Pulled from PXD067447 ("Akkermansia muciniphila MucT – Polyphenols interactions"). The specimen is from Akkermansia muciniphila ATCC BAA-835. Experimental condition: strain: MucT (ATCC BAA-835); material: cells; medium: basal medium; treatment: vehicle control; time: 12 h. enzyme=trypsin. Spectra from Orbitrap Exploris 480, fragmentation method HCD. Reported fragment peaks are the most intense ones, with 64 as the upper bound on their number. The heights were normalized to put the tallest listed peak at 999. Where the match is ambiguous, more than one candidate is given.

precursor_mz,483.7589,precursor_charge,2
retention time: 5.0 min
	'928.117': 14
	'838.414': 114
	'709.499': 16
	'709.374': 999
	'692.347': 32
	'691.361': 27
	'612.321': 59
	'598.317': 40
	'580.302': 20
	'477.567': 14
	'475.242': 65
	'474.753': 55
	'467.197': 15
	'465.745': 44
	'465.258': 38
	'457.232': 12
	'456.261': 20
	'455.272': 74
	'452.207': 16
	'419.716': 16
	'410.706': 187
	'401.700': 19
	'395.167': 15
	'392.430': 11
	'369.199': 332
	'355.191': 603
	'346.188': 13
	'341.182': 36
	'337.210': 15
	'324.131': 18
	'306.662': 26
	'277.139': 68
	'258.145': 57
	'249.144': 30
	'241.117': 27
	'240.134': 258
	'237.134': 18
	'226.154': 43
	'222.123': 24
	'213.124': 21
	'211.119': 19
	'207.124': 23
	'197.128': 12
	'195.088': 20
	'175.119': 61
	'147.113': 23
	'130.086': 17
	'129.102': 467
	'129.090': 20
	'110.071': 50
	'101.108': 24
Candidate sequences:
  KEPKDHGR (99%)
Chemical formula: C40H67N15O13; Calculated monoisotopic mass: 965.5043 Da; Precursor mass error: -1.1 ppm; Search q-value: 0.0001; Protein match: Orotate phosphoribosyltransferase (pyrE, B2UPP1)
Explained peaks: y1 (175.119), y3 (369.199), y5 (612.321), y5^2 (306.662), y6 (709.374), y7 (838.414), y7^2 (419.716), b2 (258.145), b3 (355.191), b5 (598.317), y4-NH3 (467.197), y6-H2O (691.361), y6-NH3 (692.347), y6-H2O^2 (346.188), y7-H2O^2 (410.706), b2-H2O (240.134), b2-NH3 (241.117), b5-H2O (580.302), a1 (101.108), precursor-H2O^2 (474.753), precursor-NH3^2 (475.242), int(HG) (195.088), int(PK) (226.154), int(PKD) (341.182), immonium H (110.071)